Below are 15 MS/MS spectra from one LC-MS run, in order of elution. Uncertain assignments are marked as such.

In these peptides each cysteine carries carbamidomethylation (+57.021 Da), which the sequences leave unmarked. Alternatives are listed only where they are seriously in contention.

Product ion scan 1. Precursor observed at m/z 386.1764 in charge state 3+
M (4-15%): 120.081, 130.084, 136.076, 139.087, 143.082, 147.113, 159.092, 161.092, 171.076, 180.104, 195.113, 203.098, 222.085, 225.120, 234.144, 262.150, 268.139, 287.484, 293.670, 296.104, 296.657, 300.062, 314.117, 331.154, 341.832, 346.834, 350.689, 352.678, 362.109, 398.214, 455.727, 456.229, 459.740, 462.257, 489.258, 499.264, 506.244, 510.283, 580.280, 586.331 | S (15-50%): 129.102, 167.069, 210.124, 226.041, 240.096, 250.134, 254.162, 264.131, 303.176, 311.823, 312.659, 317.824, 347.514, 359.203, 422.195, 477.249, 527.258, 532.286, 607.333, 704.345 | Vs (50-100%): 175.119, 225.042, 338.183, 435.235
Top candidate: S(+79.97)ATREPPYR, probability 95%
Modifications: phosphorylation on S1
Monoisotopic mass: 1155.5074 Da
Cleavages seen: 5 of 8
Protein's organism: Homo sapiens
Precursor neutral mass: 1155.507 Da
Fragment ions: y1 at 175.119, y2 at 338.183, y3 at 435.235, y4 at 532.286, y7²⁺ at 459.740, b4-H3PO4 at 398.214, b5-H3PO4 at 527.258, b5-H3PO4²⁺ at 264.131, b6-H3PO4²⁺ at 312.659, imm(Y) at 136.076

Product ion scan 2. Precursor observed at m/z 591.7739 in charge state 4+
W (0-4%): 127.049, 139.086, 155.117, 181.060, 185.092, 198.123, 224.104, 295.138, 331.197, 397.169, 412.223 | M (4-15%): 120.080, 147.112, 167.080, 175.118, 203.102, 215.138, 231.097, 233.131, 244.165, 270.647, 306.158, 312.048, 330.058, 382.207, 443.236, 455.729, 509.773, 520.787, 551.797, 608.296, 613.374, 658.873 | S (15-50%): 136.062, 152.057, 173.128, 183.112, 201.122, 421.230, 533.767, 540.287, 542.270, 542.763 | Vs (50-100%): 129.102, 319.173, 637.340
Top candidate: VTENGGS(+79.97)PQGIKS(+79.97)PSKPPGPNR, probability 75%; alternatively VTENGGS(+79.97)PQGIKSPS(+79.97)KPPGPNR, probability 10%
The fragments leave the site open.
Protein's organism: Homo sapiens
Precursor neutral mass: 2363.066 Da
Fragment ions (first sequence): y1 at 175.118, y4 at 443.236, y5 at 540.287, y5²⁺ at 270.647, y6 at 637.340, y6²⁺ at 319.173, b2 at 201.122, y10-H3PO4²⁺ at 509.773, y13-H3PO4²⁺ at 658.873, b2-H2O at 183.112, a2 at 173.128, internal PS-H2O at 167.080, internal PS at 185.092, internal TE-CO at 203.102, internal TE at 231.097

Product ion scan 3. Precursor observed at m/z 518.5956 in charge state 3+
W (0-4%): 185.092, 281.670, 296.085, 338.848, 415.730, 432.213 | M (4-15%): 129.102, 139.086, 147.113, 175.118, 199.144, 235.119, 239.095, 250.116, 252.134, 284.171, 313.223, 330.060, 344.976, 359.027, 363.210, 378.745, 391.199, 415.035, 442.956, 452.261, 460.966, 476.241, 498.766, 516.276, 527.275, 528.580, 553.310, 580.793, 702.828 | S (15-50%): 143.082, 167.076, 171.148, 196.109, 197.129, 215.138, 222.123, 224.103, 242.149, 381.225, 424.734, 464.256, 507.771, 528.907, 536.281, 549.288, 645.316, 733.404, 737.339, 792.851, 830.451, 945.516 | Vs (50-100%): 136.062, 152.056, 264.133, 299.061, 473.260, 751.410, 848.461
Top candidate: AAVVTS(+79.97)PPPTTAPHK, probability 98%
Modifications: phosphorylation on S6
Monoisotopic mass: 1552.7651 Da
Cleavages seen: 10 of 14
Protein's organism: Homo sapiens
Precursor neutral mass: 1552.765 Da
Fragment ions: y1 at 147.113, y2 at 284.171, y3 at 381.225, y4 at 452.261, y5 at 553.310, y7 at 751.410, y8 at 848.461, y8²⁺ at 424.734, y9 at 945.516, y9²⁺ at 473.260, b2 at 143.082, b3 at 242.149, y1-H2O at 129.102, y5-NH3 at 536.281, y7-H2O at 733.404, y8-H2O at 830.451, y8-H2O²⁺ at 415.730, y9-H2O²⁺ at 464.256, y10-H3PO4²⁺ at 507.771, internal VV-CO at 171.148, internal VV at 199.144, internal PH at 235.119

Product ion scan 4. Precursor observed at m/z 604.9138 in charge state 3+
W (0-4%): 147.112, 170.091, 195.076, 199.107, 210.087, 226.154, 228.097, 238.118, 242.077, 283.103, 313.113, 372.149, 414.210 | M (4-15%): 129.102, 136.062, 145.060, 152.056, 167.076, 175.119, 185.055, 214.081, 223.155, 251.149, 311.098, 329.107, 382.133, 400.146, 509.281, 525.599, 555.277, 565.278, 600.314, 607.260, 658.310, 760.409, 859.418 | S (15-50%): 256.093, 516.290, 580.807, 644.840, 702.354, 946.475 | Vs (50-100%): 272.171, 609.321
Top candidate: SGS(+79.97)DAGEARPPTPAS(+79.97)PR, probability 85%; alternatively S(+79.97)GSDAGEARPPTPAS(+79.97)PR, probability 15%
The fragments leave the site open.
Modifications: phosphorylation on S3 and phosphorylation on S15
Monoisotopic mass: 1811.7241 Da
Cleavages seen: 6 of 16
Protein's organism: Homo sapiens
Precursor neutral mass: 1811.720 Da
Fragment ions (first sequence): y1 at 175.119, y2 at 272.171, y5 at 607.260, y10²⁺ at 565.278, y12²⁺ at 658.310, b2 at 145.060, y5-H3PO4 at 509.281, y10-H3PO4²⁺ at 516.290, y11-H3PO4²⁺ at 580.807, y12-H3PO4²⁺ at 609.321, y13-H3PO4²⁺ at 644.840, y14-H3PO4²⁺ at 702.354, b3-H3PO4 at 214.081, b4-H3PO4 at 329.107, b5-H3PO4 at 400.146, internal PT at 199.107, internal GEAR at 414.210

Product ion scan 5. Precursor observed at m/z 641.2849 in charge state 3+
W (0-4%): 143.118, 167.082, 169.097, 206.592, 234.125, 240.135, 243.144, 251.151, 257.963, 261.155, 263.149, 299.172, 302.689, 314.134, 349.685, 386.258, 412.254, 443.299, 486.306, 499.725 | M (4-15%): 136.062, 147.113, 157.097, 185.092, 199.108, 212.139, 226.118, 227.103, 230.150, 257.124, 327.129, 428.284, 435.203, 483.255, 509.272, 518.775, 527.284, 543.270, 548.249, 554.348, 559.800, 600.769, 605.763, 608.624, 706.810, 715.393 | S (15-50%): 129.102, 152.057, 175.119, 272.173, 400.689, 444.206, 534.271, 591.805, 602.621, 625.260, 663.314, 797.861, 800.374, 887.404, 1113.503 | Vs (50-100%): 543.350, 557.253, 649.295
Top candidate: KTS(+79.97)IDPSPESHEVMER, probability 98%
Modifications: phosphorylation on S3
Monoisotopic mass: 1920.8289 Da
Cleavages seen: 11 of 15
Protein's organism: Homo sapiens
Precursor neutral mass: 1920.833 Da
Fragment ions: y1 at 175.119, y3 at 435.203, y4 at 534.271, y5 at 663.314, y6 at 800.374, y6²⁺ at 400.689, y7 at 887.404, y7²⁺ at 444.206, y9 at 1113.503, y9²⁺ at 557.253, y10²⁺ at 600.769, y11²⁺ at 649.295, y12²⁺ at 706.810, b2 at 230.150, b5 at 625.260, y8-H2O²⁺ at 499.725, y9-H2O²⁺ at 548.249, y14-H3PO4²⁺ at 797.861, b2-H2O at 212.139, b3-H3PO4 at 299.172, b4-H3PO4 at 412.254, b5-H3PO4 at 527.284, precursor-H3PO4³⁺ at 608.624, internal PS-CO at 157.097, internal PS-H2O at 167.082, internal PS at 185.092, internal PE-CO at 199.108, internal PE at 227.103, internal SPE at 314.134

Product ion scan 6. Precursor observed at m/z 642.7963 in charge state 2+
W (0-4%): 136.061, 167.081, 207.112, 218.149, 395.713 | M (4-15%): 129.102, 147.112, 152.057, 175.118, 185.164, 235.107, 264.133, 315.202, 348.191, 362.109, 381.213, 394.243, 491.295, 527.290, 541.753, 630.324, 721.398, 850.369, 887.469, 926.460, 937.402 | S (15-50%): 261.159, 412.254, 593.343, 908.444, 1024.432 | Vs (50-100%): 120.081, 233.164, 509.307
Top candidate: LFSSSSS(+79.97)PPPAK, probability 65%; alternatively LFSSS(+79.97)SSPPPAK, probability 20%; alternatively LFSSSS(+79.97)SPPPAK, probability 15%
The fragments leave the site open.
Protein's organism: Homo sapiens
Precursor neutral mass: 1283.578 Da
Fragment ions (first sequence): y1 at 147.112, y2 at 218.149, y3 at 315.202, y4 at 412.254, y5 at 509.307, y8 at 850.369, y9 at 937.402, y10 at 1024.432, b2 at 261.159, b3 at 348.191, y1-H2O at 129.102, y4-H2O at 394.243, y10-H3PO4 at 926.460, a2 at 233.164, internal FS-CO at 207.112, internal FS at 235.107, internal S(+79.97)PP at 362.109, imm(F) at 120.081

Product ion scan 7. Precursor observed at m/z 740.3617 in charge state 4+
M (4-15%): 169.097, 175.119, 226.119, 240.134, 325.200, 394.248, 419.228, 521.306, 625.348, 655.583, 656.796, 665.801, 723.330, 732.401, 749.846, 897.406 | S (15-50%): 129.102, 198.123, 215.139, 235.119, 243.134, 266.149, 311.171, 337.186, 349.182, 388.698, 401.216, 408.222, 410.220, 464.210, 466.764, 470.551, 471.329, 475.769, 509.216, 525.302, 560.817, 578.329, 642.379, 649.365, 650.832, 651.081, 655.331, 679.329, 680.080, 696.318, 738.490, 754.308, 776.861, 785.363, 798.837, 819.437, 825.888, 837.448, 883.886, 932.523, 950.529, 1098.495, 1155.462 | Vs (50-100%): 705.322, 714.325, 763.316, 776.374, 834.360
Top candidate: ELPPAAAIGATSLVAAPHSS(+79.97)SSSPSKDSSR, probability 25%; alternatively ELPPAAAIGATSLVAAPHS(+79.97)SSSSPSKDSSR, probability 25%; alternatively ELPPAAAIGATSLVAAPHSSS(+79.97)SSPSKDSSR, probability 20%; alternatively ELPPAAAIGATSLVAAPHSSSSS(+79.97)PSKDSSR, probability 15%
The fragments leave the site open.
Precursor neutral mass: 2957.418 Da
Fragment ions (first sequence): y1 at 175.119, y3 at 349.182, y4 at 464.210, y6 at 679.329, y7²⁺ at 388.698, y14²⁺ at 763.316, y14³⁺ at 509.216, y15²⁺ at 798.837, y16²⁺ at 834.360, y17²⁺ at 883.886, y22²⁺ at 1098.495, b2 at 243.134, y13-H3PO4²⁺ at 665.801, y14-H3PO4²⁺ at 714.325, y14-H2O²⁺ at 754.308, y15-H3PO4²⁺ at 749.846, y16-H3PO4²⁺ at 785.363, b4-H2O at 419.228, a2 at 215.139, internal PA at 169.097, internal PH at 235.119, internal PAA at 240.134, internal PPA at 266.149, internal PAAA at 311.171, internal PPAA at 337.186, internal PPAAA at 408.222, internal PPAAAI at 521.306

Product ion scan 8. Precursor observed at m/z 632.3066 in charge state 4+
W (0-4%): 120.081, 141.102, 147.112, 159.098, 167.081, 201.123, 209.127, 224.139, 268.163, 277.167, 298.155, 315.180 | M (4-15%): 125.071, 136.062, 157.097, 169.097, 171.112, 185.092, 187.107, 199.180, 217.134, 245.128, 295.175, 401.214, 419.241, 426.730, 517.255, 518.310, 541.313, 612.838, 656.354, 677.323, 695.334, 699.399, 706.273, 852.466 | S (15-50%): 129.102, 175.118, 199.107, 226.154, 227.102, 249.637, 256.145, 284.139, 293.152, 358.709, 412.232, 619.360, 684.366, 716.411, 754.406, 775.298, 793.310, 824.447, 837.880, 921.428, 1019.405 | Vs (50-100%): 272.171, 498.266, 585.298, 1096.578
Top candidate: KPS(+79.97)PSESPEPWKPFPAVSPEPR, probability 90%; alternatively KPSPS(+79.97)ESPEPWKPFPAVSPEPR, probability 5%
The fragments leave the site open.
Modifications: phosphorylation on S3
Monoisotopic mass: 2525.1992 Da
Cleavages seen: 13 of 21
Protein's organism: Homo sapiens
Precursor neutral mass: 2525.197 Da
Fragment ions (first sequence): y1 at 175.118, y2 at 272.171, y3 at 401.214, y4 at 498.266, y4²⁺ at 249.637, y5 at 585.298, y5²⁺ at 293.152, y6 at 684.366, y8²⁺ at 426.730, y10 at 1096.578, y11²⁺ at 612.838, y13²⁺ at 754.406, b2 at 226.154, b6 at 706.273, b7 at 793.310, b9 at 1019.405, b14²⁺ at 837.880, b2-NH3 at 209.127, b3-H3PO4 at 295.175, b7-H3PO4 at 695.334, b7-H2O at 775.298, b9-H3PO4 at 921.428, internal PA-CO at 141.102, internal PS-CO at 157.097, internal PS-H2O at 167.081, internal PA at 169.097, internal AV at 171.112, internal PS at 185.092, internal VS at 187.107, internal PE-CO at 199.107, internal PF-CO at 217.134, internal PE at 227.102, internal PF at 245.128, internal PW-CO at 256.145, internal PAV at 268.163, internal PW at 284.139, internal WK at 315.180, internal PWK at 412.232, internal PWKPF at 656.354, imm(F) at 120.081

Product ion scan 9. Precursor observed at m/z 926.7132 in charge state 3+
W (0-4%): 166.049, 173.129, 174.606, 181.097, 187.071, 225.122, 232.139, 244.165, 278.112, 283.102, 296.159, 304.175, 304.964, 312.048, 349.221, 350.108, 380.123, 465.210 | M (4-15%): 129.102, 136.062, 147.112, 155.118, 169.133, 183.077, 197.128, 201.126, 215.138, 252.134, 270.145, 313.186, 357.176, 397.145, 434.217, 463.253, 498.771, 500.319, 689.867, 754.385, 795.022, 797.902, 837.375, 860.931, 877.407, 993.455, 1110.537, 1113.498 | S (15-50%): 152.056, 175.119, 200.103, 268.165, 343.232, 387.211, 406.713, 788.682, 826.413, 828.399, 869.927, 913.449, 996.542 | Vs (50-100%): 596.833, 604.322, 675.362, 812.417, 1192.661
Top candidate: LSS(+79.97)SGS(+79.97)NCSSGSEGEPVALHAGICVR, probability 50%; alternatively LSSS(+79.97)GS(+79.97)NCSSGSEGEPVALHAGICVR, probability 30%; alternatively LS(+79.97)SSGS(+79.97)NCSSGSEGEPVALHAGICVR, probability 15%
The fragments leave the site open.
Protein's organism: Homo sapiens
Precursor neutral mass: 2777.118 Da
Fragment ions (first sequence): y1 at 175.119, y3 at 434.217, y5 at 604.322, y6 at 675.362, y7 at 812.417, y7²⁺ at 406.713, y8²⁺ at 463.253, y9 at 996.542, y9²⁺ at 498.771, y11 at 1192.661, y11²⁺ at 596.833, y13²⁺ at 689.867, y14²⁺ at 754.385, y15²⁺ at 797.902, y16²⁺ at 826.413, y17²⁺ at 869.927, y18²⁺ at 913.449, y19²⁺ at 993.455, b2 at 201.126, y17-H2O²⁺ at 860.931, y22-H3PO4²⁺ at 1113.498, b3-H3PO4 at 270.145, b3-H2O at 350.108, b4-H3PO4 at 357.176, a2 at 173.129, internal PV-CO at 169.133, internal EG at 187.071, internal PV at 197.128, internal PVA at 268.165

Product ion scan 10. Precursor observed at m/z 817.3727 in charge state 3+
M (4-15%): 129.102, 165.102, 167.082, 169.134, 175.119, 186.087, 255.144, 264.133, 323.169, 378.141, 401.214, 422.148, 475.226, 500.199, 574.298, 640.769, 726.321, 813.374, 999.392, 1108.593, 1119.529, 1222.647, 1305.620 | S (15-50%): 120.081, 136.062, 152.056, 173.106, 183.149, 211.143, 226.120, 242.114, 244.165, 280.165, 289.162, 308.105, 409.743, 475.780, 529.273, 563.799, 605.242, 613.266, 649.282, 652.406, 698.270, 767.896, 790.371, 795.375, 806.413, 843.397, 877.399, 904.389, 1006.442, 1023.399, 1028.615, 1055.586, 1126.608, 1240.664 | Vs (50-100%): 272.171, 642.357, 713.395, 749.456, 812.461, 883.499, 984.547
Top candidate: ASTAS(+79.97)PCNNNINAATAVALQEPR, probability 85%; alternatively AS(+79.97)TASPCNNNINAATAVALQEPR, probability 10%; alternatively AST(+79.97)ASPCNNNINAATAVALQEPR, probability 5%
The fragments leave the site open.
Modifications: phosphorylation on S5
Monoisotopic mass: 2449.1057 Da
Cleavages seen: 11 of 22
Protein's organism: Homo sapiens
Precursor neutral mass: 2449.096 Da
Fragment ions (first sequence): y1 at 175.119, y2 at 272.171, y3 at 401.214, y4 at 529.273, y5 at 642.357, y6 at 713.395, y7 at 812.461, y8 at 883.499, y9 at 984.547, y10 at 1055.586, y12 at 1240.664, y2-NH3 at 255.144, y12-H2O at 1222.647, b3-H2O at 242.114, b10-H3PO4 at 999.392

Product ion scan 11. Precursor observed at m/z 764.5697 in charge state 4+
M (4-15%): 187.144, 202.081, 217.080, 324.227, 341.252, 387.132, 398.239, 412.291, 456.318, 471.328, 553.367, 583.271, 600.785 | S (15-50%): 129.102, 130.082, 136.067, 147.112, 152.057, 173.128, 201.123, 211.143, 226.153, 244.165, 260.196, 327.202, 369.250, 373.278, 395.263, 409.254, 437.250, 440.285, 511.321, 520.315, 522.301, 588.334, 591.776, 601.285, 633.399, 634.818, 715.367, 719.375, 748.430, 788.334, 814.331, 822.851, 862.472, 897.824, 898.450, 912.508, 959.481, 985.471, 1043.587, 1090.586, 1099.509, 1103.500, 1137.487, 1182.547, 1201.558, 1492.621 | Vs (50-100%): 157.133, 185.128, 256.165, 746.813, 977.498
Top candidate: LAALALASSENS(+79.97)SST(+79.97)PEECEEMSEKPK, probability 20%; alternatively LAALALAS(+79.97)SENSSST(+79.97)PEECEEMSEKPK, probability 15%; alternatively LAALALASS(+79.97)ENSSST(+79.97)PEECEEMSEKPK, probability 15%; alternatively LAALALASSENSS(+79.97)ST(+79.97)PEECEEMSEKPK, probability 10%
The fragments leave the site open.
Precursor neutral mass: 3054.250 Da
Fragment ions (first sequence): y1 at 147.112, y2 at 244.165, y5 at 588.334, y6 at 719.375, y9 at 1137.487, y12 at 1492.621, y12²⁺ at 746.813, b2 at 185.128, b3 at 256.165, b4 at 369.250, b5 at 440.285, b6 at 553.367, y1-H2O at 129.102, y2-H2O at 226.153, y13-H3PO4²⁺ at 788.334, a2 at 157.133, a4 at 341.252, a5 at 412.291, internal AALA at 327.202

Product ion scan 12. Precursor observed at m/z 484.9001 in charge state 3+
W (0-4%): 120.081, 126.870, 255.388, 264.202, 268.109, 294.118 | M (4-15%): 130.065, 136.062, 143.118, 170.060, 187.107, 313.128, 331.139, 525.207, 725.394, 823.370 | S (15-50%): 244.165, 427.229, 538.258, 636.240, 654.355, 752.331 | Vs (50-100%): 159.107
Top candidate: SVWGSLAVQNS(+79.97)PK, probability 90%
Modifications: phosphorylation on S11
Monoisotopic mass: 1451.6810 Da
Cleavages seen: 5 of 12
Protein's organism: Homo sapiens
Precursor neutral mass: 1451.678 Da
Fragment ions: y2 at 244.165, y4 at 525.207, y6 at 752.331, y7 at 823.370, b2 at 187.107, y4-H3PO4 at 427.229, y5-NH3 at 636.240, y6-H3PO4 at 654.355, y7-H3PO4 at 725.394, internal WGS-H2O at 313.128, internal WGS at 331.139

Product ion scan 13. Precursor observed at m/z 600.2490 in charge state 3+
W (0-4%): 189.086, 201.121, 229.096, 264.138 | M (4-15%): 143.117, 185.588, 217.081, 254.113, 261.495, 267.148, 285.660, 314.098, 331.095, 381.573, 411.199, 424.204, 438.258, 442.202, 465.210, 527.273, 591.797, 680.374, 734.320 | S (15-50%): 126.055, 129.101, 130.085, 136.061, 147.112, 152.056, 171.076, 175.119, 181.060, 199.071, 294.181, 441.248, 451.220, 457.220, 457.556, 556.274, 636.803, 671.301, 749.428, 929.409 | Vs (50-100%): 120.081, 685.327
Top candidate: ESDPFRGS(+79.97)ATDDFFK, probability 95%
Modifications: phosphorylation on S8
Monoisotopic mass: 1797.7247 Da
Cleavages seen: 7 of 14
Protein's organism: Homo sapiens
Precursor neutral mass: 1797.725 Da
Fragment ions: y1 at 147.112, y2 at 294.181, y3 at 441.248, y4 at 556.274, y5 at 671.301, y12²⁺ at 734.320, b2 at 217.081, y1-H2O at 129.101, y1-NH3 at 130.085, y11-H3PO4²⁺ at 636.803, y12-H3PO4²⁺ at 685.327, b2-H2O at 199.071, b3-H2O at 314.098, b9-H3PO4 at 929.409, b9-H3PO4²⁺ at 465.210, a2 at 189.086, imm(F) at 120.081

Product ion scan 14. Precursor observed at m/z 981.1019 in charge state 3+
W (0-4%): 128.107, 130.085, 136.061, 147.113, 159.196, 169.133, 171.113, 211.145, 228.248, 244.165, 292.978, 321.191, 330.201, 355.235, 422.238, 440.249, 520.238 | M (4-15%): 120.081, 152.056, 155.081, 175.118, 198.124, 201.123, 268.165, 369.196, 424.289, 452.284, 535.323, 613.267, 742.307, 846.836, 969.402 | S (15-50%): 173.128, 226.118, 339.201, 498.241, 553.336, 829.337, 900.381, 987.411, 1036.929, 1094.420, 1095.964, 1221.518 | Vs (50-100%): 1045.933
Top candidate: TVPQLLTPGLMGES(+79.97)SESFSASEDEGHR, probability 50%; alternatively TVPQLLTPGLMGESS(+79.97)ESFSASEDEGHR, probability 30%
The fragments leave the site open.
Protein's organism: Homo sapiens
Precursor neutral mass: 2940.284 Da
Fragment ions (first sequence): y1 at 175.118, y3 at 369.196, y4 at 498.241, y5 at 613.267, y6 at 742.307, y7 at 829.337, y8 at 900.381, y9 at 987.411, y11 at 1221.518, b2 at 201.123, y9-H2O at 969.402, y16-H3PO4²⁺ at 846.836, y20-H3PO4²⁺ at 1045.933, a2 at 173.128, internal PG at 155.081, internal GL at 171.113, internal PQ-CO at 198.124, internal PQ at 226.118, internal PGL at 268.165, internal PQL at 339.201, internal QLL at 355.235, internal PQLL at 452.284, internal PQLLT at 553.336, imm(F) at 120.081

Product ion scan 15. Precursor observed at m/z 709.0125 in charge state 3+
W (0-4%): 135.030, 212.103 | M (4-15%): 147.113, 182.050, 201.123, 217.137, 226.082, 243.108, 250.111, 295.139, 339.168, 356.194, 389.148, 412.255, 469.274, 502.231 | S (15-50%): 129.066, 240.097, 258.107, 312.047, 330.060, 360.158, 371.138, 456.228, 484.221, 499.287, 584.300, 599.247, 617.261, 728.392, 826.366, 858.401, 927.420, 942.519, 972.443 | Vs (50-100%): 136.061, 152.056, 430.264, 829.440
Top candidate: EQMIDLQNLLTTQS(+79.97)PSVK, probability 98%
Modifications: phosphorylation on S14
Monoisotopic mass: 2124.0174 Da
Cleavages seen: 10 of 17
Protein's organism: Homo sapiens
Precursor neutral mass: 2124.016 Da
Fragment ions: y1 at 147.113, y4 at 430.264, y7 at 826.366, y8 at 927.420, b2 at 258.107, b3 at 389.148, b4 at 502.231, b5 at 617.261, b7 at 858.401, b8 at 972.443, y4-H2O at 412.255, y5-H3PO4 at 499.287, y7-H3PO4 at 728.392, y8-H3PO4 at 829.440, y9-H3PO4 at 942.519, b2-H2O at 240.097, b3-H2O at 371.138, b4-H2O at 484.221, b5-H2O at 599.247, internal QN at 243.108, internal LQN at 356.194, internal MID at 360.158, internal LQNL at 469.274

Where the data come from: Source organism: Homo sapiens. The sample: material: cancer cell line. Proteins were cut into peptides with trypsin. Spectra were acquired on Q Exactive Plus.